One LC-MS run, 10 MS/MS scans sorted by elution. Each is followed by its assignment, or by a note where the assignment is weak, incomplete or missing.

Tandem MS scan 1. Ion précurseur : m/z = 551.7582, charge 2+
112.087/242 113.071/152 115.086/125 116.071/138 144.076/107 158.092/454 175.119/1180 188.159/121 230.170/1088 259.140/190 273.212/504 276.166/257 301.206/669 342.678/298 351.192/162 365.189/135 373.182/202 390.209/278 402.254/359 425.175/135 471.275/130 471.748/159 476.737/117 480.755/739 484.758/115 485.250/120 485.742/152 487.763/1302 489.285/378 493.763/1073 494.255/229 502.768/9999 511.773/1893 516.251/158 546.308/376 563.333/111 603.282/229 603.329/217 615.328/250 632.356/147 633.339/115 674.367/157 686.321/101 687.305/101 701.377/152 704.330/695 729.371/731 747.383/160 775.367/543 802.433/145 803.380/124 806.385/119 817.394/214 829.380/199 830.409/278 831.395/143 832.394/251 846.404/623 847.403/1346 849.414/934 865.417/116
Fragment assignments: 175.12 -> y1 +R, 276.17 -> y2 +T, 390.21 -> y3 +N, 301.21 -> b1 +[TMT6plex]-A, 402.25 -> b2 +T, 489.29 -> b3 +S, 546.31 -> b4 +G, 158.09 -> y1-NH3, 259.14 -> y2-NH3, 373.18 -> y3-NH3, 516.25 -> y5-H3PO4, 603.28 -> y6-H3PO4, 704.33 -> y7-H3PO4, 471.28 -> b3-H2O, 615.33 -> b5-H3PO4, 729.37 -> b6-H3PO4, 273.21 -> a1, 502.77 -> parent-H3PO4++, 112.09 -> imm R-NH3, 230.17 -> tag ion
Candidate: [TMT6plex]-ATSGS[Phospho]NTR
Probability: 0.99
Could also be: n/a

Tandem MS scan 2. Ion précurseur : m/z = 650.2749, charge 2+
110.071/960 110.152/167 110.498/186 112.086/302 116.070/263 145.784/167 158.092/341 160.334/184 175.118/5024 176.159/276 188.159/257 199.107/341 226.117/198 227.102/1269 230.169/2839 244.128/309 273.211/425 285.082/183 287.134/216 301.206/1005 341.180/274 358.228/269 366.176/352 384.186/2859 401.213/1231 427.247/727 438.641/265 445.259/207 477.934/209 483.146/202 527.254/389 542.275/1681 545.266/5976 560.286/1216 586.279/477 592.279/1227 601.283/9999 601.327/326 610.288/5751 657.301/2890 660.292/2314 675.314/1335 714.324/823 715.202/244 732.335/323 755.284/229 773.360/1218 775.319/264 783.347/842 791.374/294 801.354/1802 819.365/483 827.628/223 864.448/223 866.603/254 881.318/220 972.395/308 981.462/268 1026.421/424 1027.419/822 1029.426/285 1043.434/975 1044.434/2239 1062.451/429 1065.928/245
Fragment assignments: 175.12 -> y1 +R, 401.21 -> y3 +PE, 545.27 -> y5 +GS, 660.29 -> y6 +D, 775.32 -> y7 +D, 301.21 -> b1 +[TMT6plex]-A, 358.23 -> b2 +G, 755.28 -> b5 +S[Phospho]DD, 158.09 -> y1-NH3, 287.13 -> y2-NH3, 384.19 -> y3-NH3, 527.25 -> y5-H2O, 427.25 -> b3-H3PO4, 542.28 -> b4-H3PO4, 657.30 -> b5-H3PO4, 714.32 -> b6-H3PO4, 801.35 -> b7-H3PO4, 881.32 -> b7-H2O, 273.21 -> a1, 601.28 -> parent-H3PO4++, 199.11 -> int PE-CO, 227.10 -> int PE, 112.09 -> imm R-NH3, 230.17 -> tag ion
Candidate: [TMT6plex]-AGS[Phospho]DDGSPER
Probability: 0.99
Could also be: n/a
Protein match: Uncharacterized protein (CHLRE_05g234640v5, A0A2K3DSM6) | Taxon: Chlamydomonas reinhardtii

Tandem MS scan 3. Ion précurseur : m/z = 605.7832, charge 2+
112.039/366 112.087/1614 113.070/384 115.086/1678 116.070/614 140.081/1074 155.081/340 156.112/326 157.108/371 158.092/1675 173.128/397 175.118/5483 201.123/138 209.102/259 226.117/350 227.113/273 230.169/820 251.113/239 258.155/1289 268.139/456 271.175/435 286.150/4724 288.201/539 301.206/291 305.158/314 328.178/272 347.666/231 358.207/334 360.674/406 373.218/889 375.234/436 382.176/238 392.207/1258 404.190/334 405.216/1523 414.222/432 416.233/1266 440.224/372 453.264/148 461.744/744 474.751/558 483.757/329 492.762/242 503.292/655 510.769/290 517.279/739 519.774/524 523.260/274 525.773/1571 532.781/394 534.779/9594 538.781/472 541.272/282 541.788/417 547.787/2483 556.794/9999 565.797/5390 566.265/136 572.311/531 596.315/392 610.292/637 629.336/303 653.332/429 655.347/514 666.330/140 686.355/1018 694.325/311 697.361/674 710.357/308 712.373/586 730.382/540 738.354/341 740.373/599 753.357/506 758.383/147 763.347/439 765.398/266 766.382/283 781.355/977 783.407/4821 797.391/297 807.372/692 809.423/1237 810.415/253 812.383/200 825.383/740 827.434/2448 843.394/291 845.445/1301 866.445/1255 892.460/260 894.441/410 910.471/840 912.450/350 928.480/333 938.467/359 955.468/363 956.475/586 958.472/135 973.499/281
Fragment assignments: 175.12 -> y1 +R, 288.20 -> y2 +L, 375.23 -> y3 +S, 503.29 -> y4 +Q, 286.15 -> b2 +[Acetyl]-SR, 440.22 -> b4 +PG, 541.27 -> b5 +T, 157.11 -> y1-H2O, 158.09 -> y1-NH3, 271.18 -> y2-NH3, 358.21 -> y3-NH3, 572.31 -> y5-H3PO4, 730.38 -> y7-H3PO4, 827.43 -> y8-H3PO4, 414.22 -> y8-H3PO4++, 268.14 -> b2-H2O, 523.26 -> b5-H2O, 610.29 -> b6-H3PO4, 738.35 -> b7-H3PO4, 825.38 -> b8-H3PO4, 938.47 -> b9-H3PO4, 258.16 -> a2, 556.79 -> parent-H3PO4++, 112.09 -> imm R-NH3
Candidate: [Acetyl]-SRPGTS[Phospho]QSLR
Probability: 0.98
Could also be: n/a
Protein match: Uncharacterized protein (CHLRE_17g732150v5, A8JFD9) | Taxon: Chlamydomonas reinhardtii

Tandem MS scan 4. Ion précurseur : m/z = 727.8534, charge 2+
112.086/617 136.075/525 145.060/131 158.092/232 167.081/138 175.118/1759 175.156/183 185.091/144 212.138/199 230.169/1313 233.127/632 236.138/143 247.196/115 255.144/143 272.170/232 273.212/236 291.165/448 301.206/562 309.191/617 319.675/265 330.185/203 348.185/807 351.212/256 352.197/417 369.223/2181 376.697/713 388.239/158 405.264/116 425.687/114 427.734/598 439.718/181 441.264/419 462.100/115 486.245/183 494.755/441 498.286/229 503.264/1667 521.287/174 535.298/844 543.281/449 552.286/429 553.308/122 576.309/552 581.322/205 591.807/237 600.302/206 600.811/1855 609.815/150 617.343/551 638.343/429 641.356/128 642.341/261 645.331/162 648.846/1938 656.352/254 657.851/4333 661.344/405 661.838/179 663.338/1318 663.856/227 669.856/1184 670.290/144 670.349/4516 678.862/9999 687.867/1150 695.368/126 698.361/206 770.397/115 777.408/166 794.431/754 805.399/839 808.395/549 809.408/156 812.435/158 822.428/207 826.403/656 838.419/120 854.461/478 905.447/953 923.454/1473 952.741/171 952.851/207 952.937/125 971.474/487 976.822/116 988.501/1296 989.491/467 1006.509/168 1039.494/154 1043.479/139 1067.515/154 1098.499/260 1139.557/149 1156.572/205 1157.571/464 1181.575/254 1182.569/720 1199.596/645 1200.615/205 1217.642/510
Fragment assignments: 175.12 -> y1 +R, 272.17 -> y2 +P, 369.22 -> y3 +P, 301.21 -> b1 +[TMT6plex]-A, 388.24 -> b2 +S, 503.26 -> b3 +D, 822.43 -> b5 +RY, 158.09 -> y1-NH3, 255.14 -> y2-NH3, 351.21 -> y3-H2O, 352.20 -> y3-NH3, 535.30 -> y5-H3PO4, 698.36 -> y6-H3PO4, 854.46 -> y7-H3PO4, 427.73 -> y7-H3PO4++, 641.36 -> b4-H2O, 642.34 -> b4-NH3, 805.40 -> b5-NH3, 988.50 -> b7-H3PO4, 494.76 -> b7-H3PO4++, 543.28 -> b8-H3PO4++, 591.81 -> b9-H3PO4++, 273.21 -> a1, 794.43 -> a5, 678.86 -> parent-H3PO4++, 112.09 -> imm R-NH3, 136.08 -> imm Y, 230.17 -> tag ion
Candidate: [TMT6plex]-ASDRYPS[Phospho]PPR
Probability: 0.99
Could also be: n/a
Protein match: Kinesin-like protein (CHLRE_09g386700v5, A0A2K3DCE9) | Taxon: Chlamydomonas reinhardtii

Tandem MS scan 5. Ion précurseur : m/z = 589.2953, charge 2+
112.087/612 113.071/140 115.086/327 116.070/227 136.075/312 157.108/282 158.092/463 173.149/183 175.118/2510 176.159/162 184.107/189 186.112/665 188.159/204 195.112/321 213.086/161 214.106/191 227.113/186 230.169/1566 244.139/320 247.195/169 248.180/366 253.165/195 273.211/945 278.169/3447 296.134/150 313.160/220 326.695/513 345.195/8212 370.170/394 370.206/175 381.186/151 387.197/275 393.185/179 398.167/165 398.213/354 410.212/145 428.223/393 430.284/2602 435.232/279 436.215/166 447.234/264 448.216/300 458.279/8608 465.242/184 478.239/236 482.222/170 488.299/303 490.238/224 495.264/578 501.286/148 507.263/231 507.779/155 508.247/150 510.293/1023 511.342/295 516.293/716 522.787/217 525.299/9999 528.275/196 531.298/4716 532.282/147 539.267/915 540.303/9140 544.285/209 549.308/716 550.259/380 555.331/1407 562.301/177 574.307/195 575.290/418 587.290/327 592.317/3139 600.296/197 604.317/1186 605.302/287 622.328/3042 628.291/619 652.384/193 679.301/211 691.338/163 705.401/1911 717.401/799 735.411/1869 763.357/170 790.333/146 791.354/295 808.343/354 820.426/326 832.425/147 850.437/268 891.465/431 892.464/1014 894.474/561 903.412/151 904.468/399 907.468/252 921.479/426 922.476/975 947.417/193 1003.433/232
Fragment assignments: 175.12 -> y1 +R, 345.20 -> b1 +[TMT6plex]-D, 458.28 -> b2 +I, 555.33 -> b3 +P, 652.38 -> b4 +P, 157.11 -> y1-H2O, 158.09 -> y1-NH3, 244.14 -> y2-H3PO4, 428.22 -> y4-H3PO4, 622.33 -> y6-H3PO4, 735.41 -> y7-H3PO4, 430.28 -> a2, 540.30 -> parent-H3PO4++, 195.11 -> int PP, 112.09 -> imm R-NH3, 230.17 -> tag ion
Candidate: [TMT6plex]-DIPPPSS[Phospho]R
Probability: 0.85
Could also be: [TMT6plex]-DIPPPS[Phospho]SR (0.10)
Positional isomers that this scan does not fully resolve.
Protein match: Uncharacterized protein (CHLRE_12g484900v5, A0A2K3D1R4) | Taxon: Chlamydomonas reinhardtii

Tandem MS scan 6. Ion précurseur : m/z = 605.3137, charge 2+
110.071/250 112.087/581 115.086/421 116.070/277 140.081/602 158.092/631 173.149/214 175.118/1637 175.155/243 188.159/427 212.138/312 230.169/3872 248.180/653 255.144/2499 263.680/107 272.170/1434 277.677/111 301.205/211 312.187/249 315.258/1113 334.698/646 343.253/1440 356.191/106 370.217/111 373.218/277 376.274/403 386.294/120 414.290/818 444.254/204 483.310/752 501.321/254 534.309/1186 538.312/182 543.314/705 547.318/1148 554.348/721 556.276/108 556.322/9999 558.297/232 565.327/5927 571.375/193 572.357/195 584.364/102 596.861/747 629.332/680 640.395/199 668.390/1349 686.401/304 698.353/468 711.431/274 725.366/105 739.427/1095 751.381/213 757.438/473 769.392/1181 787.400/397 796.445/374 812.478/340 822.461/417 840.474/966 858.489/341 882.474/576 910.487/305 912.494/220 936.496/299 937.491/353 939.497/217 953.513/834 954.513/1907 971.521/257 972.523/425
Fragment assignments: 175.12 -> y1 +R, 272.17 -> y2 +P, 373.22 -> y3 +T, 444.25 -> y4 +A, 558.30 -> y5 +N, 629.33 -> y6 +A, 343.25 -> b1 +[TMT6plex]-L, 414.29 -> b2 +A, 158.09 -> y1-NH3, 255.14 -> y2-NH3, 356.19 -> y3-NH3, 698.35 -> y7-H3PO4, 769.39 -> y8-H3PO4, 483.31 -> b3-H3PO4, 554.35 -> b4-H3PO4, 668.39 -> b5-H3PO4, 739.43 -> b6-H3PO4, 840.47 -> b7-H3PO4, 315.26 -> a1, 386.29 -> a2, 556.32 -> parent-H3PO4++, 112.09 -> imm R-NH3, 230.17 -> tag ion
Candidate: [TMT6plex]-LAS[Phospho]ANATPR
Probability: 0.99
Could also be: n/a
Protein match: EF-hand domain-containing protein (CHLRE_16g652400v5, A0A2K3CSY2) | Taxon: Chlamydomonas reinhardtii

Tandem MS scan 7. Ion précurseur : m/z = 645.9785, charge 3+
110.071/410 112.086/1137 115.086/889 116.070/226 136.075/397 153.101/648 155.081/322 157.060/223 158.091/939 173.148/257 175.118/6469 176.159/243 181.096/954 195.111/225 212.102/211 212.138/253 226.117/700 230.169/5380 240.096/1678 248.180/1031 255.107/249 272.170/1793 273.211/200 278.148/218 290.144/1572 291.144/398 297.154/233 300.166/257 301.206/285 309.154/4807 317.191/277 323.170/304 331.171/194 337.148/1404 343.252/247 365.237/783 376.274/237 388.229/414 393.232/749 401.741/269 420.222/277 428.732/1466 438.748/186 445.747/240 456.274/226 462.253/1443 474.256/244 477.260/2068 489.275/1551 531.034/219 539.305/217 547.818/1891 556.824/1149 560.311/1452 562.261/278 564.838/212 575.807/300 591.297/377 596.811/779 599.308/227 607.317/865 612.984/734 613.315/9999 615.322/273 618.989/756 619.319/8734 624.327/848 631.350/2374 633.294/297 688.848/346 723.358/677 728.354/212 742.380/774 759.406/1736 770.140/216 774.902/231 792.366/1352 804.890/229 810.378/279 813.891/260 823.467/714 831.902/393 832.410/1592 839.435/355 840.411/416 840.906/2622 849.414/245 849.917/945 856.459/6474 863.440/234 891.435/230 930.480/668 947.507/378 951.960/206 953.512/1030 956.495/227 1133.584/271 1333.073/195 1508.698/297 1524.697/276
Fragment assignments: 175.12 -> y1 +R, 290.14 -> y2 +D, 445.75 -> y6++, 947.51 -> y7 +G, 474.26 -> y7++, 624.33 -> y11++, 688.85 -> y12++ +E, 393.23 -> b1 +[TMT6plex]-Y, 158.09 -> y1-NH3, 930.48 -> y7-NH3, 615.32 -> y11-H2O++, 723.36 -> y13-H3PO4++, 462.25 -> b2-H3PO4, 591.30 -> b3-H3PO4, 792.37 -> b6-H3PO4, 891.44 -> b7-H3PO4, 774.90 -> b12-H3PO4++, 832.41 -> b13-H3PO4++, 365.24 -> a1, 613.32 -> parent-H3PO4+++, 112.09 -> imm R-NH3, 136.08 -> imm Y, 230.17 -> tag ion
Candidate: [TMT6plex]-YS[Phospho]ESGGVGGGK[TMT6plex]EDR
Probability: 0.95
Could also be: n/a
Protein match: Uncharacterized protein (CHLRE_03g161550v5, A8IFZ1) | Taxon: Chlamydomonas reinhardtii

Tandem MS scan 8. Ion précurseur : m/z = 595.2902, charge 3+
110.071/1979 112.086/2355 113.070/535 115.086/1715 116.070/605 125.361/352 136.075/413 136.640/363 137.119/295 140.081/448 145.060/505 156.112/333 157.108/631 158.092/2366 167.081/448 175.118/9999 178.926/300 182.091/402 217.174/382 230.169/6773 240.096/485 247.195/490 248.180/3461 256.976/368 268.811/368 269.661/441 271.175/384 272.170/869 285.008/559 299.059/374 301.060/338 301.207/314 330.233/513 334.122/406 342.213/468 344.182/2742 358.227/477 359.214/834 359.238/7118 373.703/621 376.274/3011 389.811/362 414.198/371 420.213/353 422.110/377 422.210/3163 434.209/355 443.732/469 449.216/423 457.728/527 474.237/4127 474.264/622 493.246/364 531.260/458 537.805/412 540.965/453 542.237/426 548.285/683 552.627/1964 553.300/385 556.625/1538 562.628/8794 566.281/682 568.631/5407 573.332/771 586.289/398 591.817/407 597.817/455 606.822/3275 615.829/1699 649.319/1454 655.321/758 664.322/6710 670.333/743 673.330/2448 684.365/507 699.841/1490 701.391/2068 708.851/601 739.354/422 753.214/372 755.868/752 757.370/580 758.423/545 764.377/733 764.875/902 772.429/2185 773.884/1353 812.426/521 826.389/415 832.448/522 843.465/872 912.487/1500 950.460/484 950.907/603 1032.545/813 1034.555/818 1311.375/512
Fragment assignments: 175.12 -> y1 +R, 359.24 -> y3 +AL, 474.26 -> y4 +D, 573.33 -> y5 +V, 701.39 -> y6 +Q, 772.43 -> y7 +A, 843.47 -> y8 +A, 359.21 -> b1 +[TMT6plex]-E, 474.24 -> b2 +D, 531.26 -> b3 +G, 344.18 -> b4++ +R, 542.24 -> b8++, 157.11 -> y1-H2O, 158.09 -> y1-NH3, 271.18 -> y2-NH3, 342.21 -> y3-NH3, 684.37 -> y6-NH3, 912.49 -> y9-H3PO4, 670.33 -> b4-NH3, 757.37 -> b5-NH3, 422.21 -> b6-H3PO4++, 457.73 -> b7-H3PO4++, 493.25 -> b8-H3PO4++, 664.32 -> b11-H3PO4++, 699.84 -> b12-H3PO4++, 562.63 -> parent-H3PO4+++, 414.20 -> int AQVD, 112.09 -> imm R-NH3, 230.17 -> tag ion
Candidate: [TMT6plex]-EDGRSS[Phospho]AAQVDALR
Probability: 0.80
Could also be: [TMT6plex]-EDGRS[Phospho]SAAQVDALR (0.15)
Positional isomers that this scan does not fully resolve.
Protein match: Carbonic anhydrase (CHLRE_09g405750v5, A7UCH9) | Taxon: Chlamydomonas reinhardtii

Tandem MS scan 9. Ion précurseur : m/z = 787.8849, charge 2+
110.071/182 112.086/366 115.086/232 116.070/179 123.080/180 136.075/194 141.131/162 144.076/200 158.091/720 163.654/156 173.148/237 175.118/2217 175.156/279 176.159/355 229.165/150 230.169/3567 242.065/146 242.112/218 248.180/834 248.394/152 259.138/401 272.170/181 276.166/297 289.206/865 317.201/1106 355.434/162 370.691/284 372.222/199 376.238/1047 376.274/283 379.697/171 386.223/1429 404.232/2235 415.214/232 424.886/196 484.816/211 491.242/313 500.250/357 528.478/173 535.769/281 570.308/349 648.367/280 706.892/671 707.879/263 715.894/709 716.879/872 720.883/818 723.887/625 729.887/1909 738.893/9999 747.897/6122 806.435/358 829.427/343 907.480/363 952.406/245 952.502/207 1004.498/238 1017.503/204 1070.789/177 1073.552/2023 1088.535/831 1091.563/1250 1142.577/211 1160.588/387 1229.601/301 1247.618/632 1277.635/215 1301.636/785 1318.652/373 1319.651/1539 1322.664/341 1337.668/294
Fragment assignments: 175.12 -> y1 +R, 276.17 -> y2 +T, 648.37 -> y6, 806.44 -> y8 +SA, 907.48 -> y9 +T, 317.20 -> b1 +[TMT6plex]-S, 404.23 -> b2 +S, 158.09 -> y1-NH3, 259.14 -> y2-NH3, 372.22 -> y3-NH3, 1073.55 -> y11-H3PO4, 1160.59 -> y12-H3PO4, 386.22 -> b2-H2O, 570.31 -> b4-H3PO4, 829.43 -> b7-H3PO4, 1017.50 -> b9-H3PO4, 1088.54 -> b10-H3PO4, 289.21 -> a1, 376.24 -> a2, 738.89 -> parent-H3PO4++, 112.09 -> imm R-NH3, 230.17 -> tag ion
Candidate: [TMT6plex]-SSPS[Phospho]TSASTALTR
Probability: 0.50
Could also be: [TMT6plex]-SS[Phospho]PSTSASTALTR (0.45)
Positional isomers that this scan does not fully resolve.
Protein match: NYN domain-containing protein (CHLRE_12g546950v5, A0A2K3D6G2) | Taxon: Chlamydomonas reinhardtii

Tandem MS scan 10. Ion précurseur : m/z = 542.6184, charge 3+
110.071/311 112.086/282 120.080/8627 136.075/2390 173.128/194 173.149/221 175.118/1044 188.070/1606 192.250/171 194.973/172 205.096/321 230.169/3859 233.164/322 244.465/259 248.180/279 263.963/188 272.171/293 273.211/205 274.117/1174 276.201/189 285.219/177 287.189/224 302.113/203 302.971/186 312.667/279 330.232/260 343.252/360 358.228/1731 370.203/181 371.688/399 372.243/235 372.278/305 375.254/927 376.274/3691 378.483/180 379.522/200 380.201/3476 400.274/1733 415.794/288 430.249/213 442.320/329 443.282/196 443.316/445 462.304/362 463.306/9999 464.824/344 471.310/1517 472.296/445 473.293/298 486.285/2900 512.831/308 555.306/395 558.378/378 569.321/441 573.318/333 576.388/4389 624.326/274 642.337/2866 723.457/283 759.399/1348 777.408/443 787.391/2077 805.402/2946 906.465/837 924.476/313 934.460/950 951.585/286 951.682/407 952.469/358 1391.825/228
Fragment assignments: 376.27 -> y1 +K[TMT6plex], 463.31 -> y2 +S, 576.39 -> y3 +L, 723.46 -> y4 +F, 358.23 -> b1 +[TMT6plex]-Q, 486.29 -> b2 +Q, 573.32 -> b3 +S, 558.38 -> y3-H2O, 555.31 -> b3-H2O, 642.34 -> b4-H3PO4, 805.40 -> b5-H3PO4, 952.47 -> b6-H3PO4, 330.23 -> a1, 120.08 -> imm F, 136.08 -> imm Y, 230.17 -> tag ion
Candidate: [TMT6plex]-QQSS[Phospho]YFLSK[TMT6plex]
Probability: 0.95
Could also be: n/a
Protein match: Kinesin motor domain-containing protein (CHLRE_12g546100v5, A0A2K3D6I6) | Taxon: Chlamydomonas reinhardtii

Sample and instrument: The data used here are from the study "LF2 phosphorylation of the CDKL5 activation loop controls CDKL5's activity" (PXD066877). The sample derives from Chlamydomonas reinhardtii. Experimental condition: method: TMT 6-plex, Q Exactive Plus. Proteolysis was carried out with trypsin. How were the ions fragmented? By HCD.